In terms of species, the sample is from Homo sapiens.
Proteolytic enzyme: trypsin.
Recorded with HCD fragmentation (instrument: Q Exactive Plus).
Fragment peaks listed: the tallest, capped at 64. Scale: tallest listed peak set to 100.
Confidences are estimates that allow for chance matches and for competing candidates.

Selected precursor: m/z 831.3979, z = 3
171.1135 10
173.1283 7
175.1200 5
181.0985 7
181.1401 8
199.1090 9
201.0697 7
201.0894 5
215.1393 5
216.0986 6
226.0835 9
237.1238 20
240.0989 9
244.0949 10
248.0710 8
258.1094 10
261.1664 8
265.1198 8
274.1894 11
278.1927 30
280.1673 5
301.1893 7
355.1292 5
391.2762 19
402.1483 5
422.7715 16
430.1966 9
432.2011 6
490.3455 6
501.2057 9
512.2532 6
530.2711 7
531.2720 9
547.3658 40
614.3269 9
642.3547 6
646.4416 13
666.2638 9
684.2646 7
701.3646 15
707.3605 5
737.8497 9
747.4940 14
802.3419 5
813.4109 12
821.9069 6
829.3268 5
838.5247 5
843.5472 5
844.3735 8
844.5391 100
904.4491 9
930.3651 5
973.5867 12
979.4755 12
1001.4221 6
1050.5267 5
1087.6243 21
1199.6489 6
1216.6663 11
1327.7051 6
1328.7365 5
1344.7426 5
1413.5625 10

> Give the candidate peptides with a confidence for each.
TYSM(ox)GGAYTAEQENEPTVGVIPR(+6)
Match confidence: almost certain
Other possibilities: none in contention

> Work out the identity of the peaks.
y1 181.1401 | y2 278.1927 | y3 391.2762 | y4 490.3455 | y5 547.3658 | y5 2+ 274.1894 | y6 646.4416 | y7 747.4940 | y8 844.5391 | y8 2+ 422.7715 | y9 973.5867 | y10 1087.6243 | y11 1216.6663 | y12 1344.7426 | b2 265.1198 | b7 684.2646 | y2-NH3 261.1664 | y11-NH3 1199.6489 | y12-NH3 1327.7051 | b7-H2O 666.2638 | b8-H2O 829.3268 | b9-H2O 930.3651 | b10-H2O 1001.4221 | a2 237.1238 | int. PT-CO 171.1135 | int. PT-H2O 181.0985 | int. PT 199.1090 | int. AE 201.0894 | int. EN-CO 216.0986 | int. EN-H2O 226.0835 | int. EQ-H2O 240.0989 | int. EN 244.0949 | int. EQ 258.1094 | int. TAEQ 430.1966

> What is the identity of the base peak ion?
The signal at m/z 844.5391 is annotated y8: the last 8 residues (PTVGVIPR), charge 1+.

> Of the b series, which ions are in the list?
b2 and b7.

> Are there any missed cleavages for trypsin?
Zero.

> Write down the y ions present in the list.
y1, y2, y3, y4, y5, y6, y7, y8, y9, y10, y11 and y12.